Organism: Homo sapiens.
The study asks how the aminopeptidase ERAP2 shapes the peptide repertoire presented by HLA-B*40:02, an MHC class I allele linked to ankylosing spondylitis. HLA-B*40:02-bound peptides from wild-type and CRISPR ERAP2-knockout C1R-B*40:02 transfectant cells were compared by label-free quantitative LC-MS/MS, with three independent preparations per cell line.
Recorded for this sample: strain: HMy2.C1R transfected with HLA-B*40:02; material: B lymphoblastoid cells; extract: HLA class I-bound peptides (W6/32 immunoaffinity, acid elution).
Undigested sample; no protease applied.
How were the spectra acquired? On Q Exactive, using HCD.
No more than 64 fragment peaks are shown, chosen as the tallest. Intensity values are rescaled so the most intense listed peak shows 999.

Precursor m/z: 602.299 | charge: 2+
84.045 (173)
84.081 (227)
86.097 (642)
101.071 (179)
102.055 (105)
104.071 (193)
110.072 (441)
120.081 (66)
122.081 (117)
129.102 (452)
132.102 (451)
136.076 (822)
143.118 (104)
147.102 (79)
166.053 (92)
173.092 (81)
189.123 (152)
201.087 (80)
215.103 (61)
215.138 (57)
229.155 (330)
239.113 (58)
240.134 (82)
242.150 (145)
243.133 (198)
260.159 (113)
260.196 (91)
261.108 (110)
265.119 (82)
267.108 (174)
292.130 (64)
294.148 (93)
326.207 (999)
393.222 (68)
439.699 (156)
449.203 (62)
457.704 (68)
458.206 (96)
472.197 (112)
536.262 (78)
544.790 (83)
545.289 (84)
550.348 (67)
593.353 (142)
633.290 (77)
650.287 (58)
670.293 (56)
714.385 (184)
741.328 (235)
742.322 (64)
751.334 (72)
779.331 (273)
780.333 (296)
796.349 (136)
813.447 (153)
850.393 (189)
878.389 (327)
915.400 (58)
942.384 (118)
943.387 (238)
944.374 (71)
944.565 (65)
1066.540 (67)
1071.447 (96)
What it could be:
1. HEQQFAHPPL: confident, 99%
Elemental formula: C55H78N16O15; Explained intensity: 42%; Bond coverage: 7 of 9; Protein: Suppressor of SWI4 1 homolog (PPAN, Q9NQ55); Taxon: Homo sapiens; Residues the ladder does not order: Q3-F5
Interpreted peaks:
Imm-E-H2O: 84.045
Imm-L/I: 86.097
Imm-Q: 101.071
Imm-E: 102.055
Imm-H: 110.072
Imm-F: 120.081
y1+: 132.102
y2+: 229.155
a2+: 239.113
b2+: 267.108
y3+: 326.207
b7++: 439.699
b5+: 670.293
b6+: 741.328
a7+: 850.393
b7+: 878.389
y9+: 1066.540